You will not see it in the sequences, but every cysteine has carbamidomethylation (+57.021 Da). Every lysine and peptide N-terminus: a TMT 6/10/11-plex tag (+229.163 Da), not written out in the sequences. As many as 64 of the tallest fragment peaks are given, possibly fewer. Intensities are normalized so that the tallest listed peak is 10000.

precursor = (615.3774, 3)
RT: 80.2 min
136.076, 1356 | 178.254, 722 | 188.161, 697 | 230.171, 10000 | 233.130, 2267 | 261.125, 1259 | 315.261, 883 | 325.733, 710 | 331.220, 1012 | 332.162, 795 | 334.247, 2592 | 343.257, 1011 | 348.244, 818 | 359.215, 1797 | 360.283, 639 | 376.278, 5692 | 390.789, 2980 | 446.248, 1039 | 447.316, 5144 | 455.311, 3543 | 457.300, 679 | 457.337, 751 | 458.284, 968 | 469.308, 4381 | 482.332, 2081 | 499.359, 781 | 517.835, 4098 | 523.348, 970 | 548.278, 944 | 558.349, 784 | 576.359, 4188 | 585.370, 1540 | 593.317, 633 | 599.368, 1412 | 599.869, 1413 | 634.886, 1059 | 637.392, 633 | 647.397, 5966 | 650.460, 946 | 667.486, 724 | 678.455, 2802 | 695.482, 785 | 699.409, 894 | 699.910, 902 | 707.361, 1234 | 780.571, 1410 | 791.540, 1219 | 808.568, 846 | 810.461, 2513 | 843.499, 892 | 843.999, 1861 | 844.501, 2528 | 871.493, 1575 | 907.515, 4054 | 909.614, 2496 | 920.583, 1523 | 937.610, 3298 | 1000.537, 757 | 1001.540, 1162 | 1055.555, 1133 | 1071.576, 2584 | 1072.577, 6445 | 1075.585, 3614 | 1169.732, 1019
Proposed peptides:
* IRPVIEPYAEAK, almost certain, 99%
Modifications: only the fixed ones
Precursor error: +7.1 ppm
Explained intensity: 62%
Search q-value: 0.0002
Protein's organism: Desulfitobacterium hafniense
Order not fixed by the main ion series: P3-V4
Identified fragments:
- y1 +K, 376.278
- y2 +A, 447.316
- y3 +E, 576.359
- y4 +A, 647.397
- y5 +Y, 810.461
- y6 +P, 907.515
- b1 +I, 343.257
- b2 +R, 499.359
- b4 +PV, 695.482
- b4^2+, 348.244
- b5 +I, 808.568
- b6 +E, 937.610
- b6^2+, 469.308
- b7^2+ +P, 517.835
- b8^2+ +Y, 599.368
- b9^2+ +A, 634.886
- b10^2+ +E, 699.409
- y3-H2O, 558.349
- b2-NH3, 482.332
- b4-NH3, 678.455
- b5-NH3, 791.540
- b6-NH3, 920.583
- a1, 315.261
- a4, 667.486
- a5, 780.571
- a6, 909.614
- internal PY-CO, 233.130
- internal PY, 261.125
- internal PYA, 332.162
- immonium Y, 136.076
- whole tag, 230.171
- b8^2+ isotope, 599.869
- b10^2+ isotope, 699.910

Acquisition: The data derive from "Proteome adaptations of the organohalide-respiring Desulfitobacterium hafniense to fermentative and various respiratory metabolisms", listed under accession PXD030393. Species sampled: Desulfitobacterium hafniense DCB-2. Sample conditions: strain: DCB-2; material: cells; extract: OFF-Gel peptide fraction; fraction: 07. Protein cleavage by trypsin. The mass spectrometer used was Orbitrap Fusion Lumos, with HCD as the fragmentation method.